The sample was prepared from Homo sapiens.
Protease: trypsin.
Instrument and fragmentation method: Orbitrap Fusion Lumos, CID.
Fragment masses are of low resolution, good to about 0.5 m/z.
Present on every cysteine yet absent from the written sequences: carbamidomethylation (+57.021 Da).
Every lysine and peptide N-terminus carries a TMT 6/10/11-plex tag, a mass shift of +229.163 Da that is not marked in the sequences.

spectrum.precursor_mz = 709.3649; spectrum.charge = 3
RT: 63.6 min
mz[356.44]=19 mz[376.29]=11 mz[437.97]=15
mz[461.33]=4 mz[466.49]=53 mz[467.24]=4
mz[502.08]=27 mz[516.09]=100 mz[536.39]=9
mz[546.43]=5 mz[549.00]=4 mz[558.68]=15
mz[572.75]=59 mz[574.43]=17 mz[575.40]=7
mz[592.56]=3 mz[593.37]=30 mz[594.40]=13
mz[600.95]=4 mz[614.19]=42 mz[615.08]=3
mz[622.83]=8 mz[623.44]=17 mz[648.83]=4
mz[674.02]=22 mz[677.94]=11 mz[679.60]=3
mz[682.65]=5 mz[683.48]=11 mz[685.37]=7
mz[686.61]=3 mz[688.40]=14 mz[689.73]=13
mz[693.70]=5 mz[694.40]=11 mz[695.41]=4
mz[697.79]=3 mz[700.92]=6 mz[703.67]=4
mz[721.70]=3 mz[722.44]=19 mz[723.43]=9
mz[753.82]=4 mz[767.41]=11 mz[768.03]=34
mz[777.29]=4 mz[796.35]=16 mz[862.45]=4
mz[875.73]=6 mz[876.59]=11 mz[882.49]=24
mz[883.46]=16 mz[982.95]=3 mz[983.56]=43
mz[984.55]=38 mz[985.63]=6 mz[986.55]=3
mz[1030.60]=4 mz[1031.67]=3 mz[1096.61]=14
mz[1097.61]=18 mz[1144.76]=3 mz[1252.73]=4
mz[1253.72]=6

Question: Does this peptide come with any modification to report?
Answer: No, there is none to report.

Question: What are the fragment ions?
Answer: 536.39: y2 +CK, 593.37: y3 +G, 722.44: y4 +E, 882.49: y5 +C, 983.56: y6 +T, 1096.61: y7 +I, 549.00: y7 2+, 1252.73: y9 +GV, 461.33: b3 +SSG, 574.43: b4 +I, 356.44: b5 2+ +H, 437.97: b6 2+ +Y, 466.49: b7 2+ +G, 1030.60: b8 +V, 516.09: b8 2+, 572.75: b9 2+ +I, 622.83: b10 2+ +T, 767.41: b12 2+ +CE, 796.35: b13 2+ +G, 614.19: b10-H2O 2+, 546.43: a4, 683.48: a5, 376.29: y1 or a2, 594.40: y3 isotope, 723.43: y4 isotope, 883.46: y5 isotope

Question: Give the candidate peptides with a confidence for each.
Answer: SSGIHYGVITCEGCK
Reliability: almost certain, 99%

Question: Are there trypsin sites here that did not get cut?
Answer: There are none.